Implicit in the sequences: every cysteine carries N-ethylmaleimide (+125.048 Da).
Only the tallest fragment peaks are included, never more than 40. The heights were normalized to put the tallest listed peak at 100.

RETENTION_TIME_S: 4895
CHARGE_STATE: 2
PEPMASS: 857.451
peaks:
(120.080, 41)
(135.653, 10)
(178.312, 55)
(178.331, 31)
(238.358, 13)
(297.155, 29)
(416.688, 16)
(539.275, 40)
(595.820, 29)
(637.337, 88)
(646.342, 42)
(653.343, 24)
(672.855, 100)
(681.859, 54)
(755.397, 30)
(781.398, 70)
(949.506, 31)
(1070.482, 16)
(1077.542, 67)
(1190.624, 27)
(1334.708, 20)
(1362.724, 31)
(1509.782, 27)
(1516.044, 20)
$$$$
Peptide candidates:
  SAFPHLQPAQITAFVS (99%)
Modifications: none
Elemental formula: C80H120N20O22
Measured neutral mass: 1712.887 Da
Cleavage: one end was not made by the enzyme
Fragment annotation: b13-H2O 2+ (672.855), b12-H2O 2+ (637.337), b7 (781.398), b10 (1077.542), b13 2+ (681.859), b12 2+ (646.342), imm F (120.080), b10 2+ (539.275), b9 (949.506), b13 (1362.724), b14 2+ (755.397), internal-QPA (297.155), b11 2+ (595.820), b11 (1190.624), b14 (1509.782), b6 (653.343)

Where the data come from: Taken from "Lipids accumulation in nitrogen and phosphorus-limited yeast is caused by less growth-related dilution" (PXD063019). The study's record names Yarrowia lipolytica and Rhodotorula toruloides. Enzymatic digestion was performed using trypsin. MS2 fragmentation method: HCD.